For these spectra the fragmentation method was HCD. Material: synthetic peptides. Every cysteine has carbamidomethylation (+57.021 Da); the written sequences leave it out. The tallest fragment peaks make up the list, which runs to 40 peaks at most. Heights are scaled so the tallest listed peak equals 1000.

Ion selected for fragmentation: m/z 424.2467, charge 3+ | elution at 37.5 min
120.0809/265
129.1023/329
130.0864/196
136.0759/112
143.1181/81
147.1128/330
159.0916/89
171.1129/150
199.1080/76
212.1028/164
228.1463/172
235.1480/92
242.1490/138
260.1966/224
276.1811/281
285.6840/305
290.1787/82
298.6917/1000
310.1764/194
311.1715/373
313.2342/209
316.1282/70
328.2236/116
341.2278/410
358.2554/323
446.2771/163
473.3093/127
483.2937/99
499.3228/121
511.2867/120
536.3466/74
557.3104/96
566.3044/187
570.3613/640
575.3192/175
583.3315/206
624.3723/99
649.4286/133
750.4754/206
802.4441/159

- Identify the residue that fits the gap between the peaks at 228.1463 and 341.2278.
  Difference 113.0815, in line with leucine or isoleucine (L/I) (residue mass 113.0841).

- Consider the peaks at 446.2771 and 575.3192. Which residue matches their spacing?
  With a residue mass of 129.0426, glutamate (E) matches the gap of 129.0421.

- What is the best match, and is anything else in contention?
  RAIQGGLEWLK
Confidence in the match: confident, 99%

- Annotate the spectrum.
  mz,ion
129.1023,y1-H2O
130.0864,y1-NH3
147.1128,y1
159.0916,Imm-W
228.1463,b2
235.1480,b4²⁺
260.1966,y2
313.2342,a3
341.2278,b3
446.2771,y3
557.3104,y4-H2O
566.3044,b6-NH3
575.3192,y4
583.3315,b6
802.4441,y7